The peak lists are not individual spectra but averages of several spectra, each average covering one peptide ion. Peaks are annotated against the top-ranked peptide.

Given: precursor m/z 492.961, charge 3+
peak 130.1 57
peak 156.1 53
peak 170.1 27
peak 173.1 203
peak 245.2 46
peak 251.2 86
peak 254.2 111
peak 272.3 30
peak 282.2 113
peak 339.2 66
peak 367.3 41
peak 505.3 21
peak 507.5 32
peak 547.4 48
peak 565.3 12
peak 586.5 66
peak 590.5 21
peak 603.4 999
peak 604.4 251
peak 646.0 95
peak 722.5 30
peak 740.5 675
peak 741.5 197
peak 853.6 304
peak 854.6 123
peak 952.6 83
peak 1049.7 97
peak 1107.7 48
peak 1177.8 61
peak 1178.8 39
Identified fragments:
- a3, 272.3
- b3-H2O, 282.2
- y5-NH3, 586.5
- y5, 603.4
- y5 13C, 604.4
- y12++, 646.0
- y6-H2O, 722.5
- y6, 740.5
- y6 13C, 741.5
- y7, 853.6
- y7 13C, 854.6
- y8, 952.6
- y9, 1049.7
- y11, 1177.8
- y11 13C, 1178.8
Rank 1: VSLAGPVLHPFLAR
Match confidence: near certain
Other possibilities: n/a
Elemental formula: C70H113N19O16; Matched intensity: 78%; Backbone bonds with an ion: 7 of 13; Residues the ladder does not order: V1-S2, A4-G5, P10-R14

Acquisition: Sampled organism(s): Zea mays. Fragmentation mode: HCD. Fragments were measured at unit resolution, so match them within 0.5 m/z.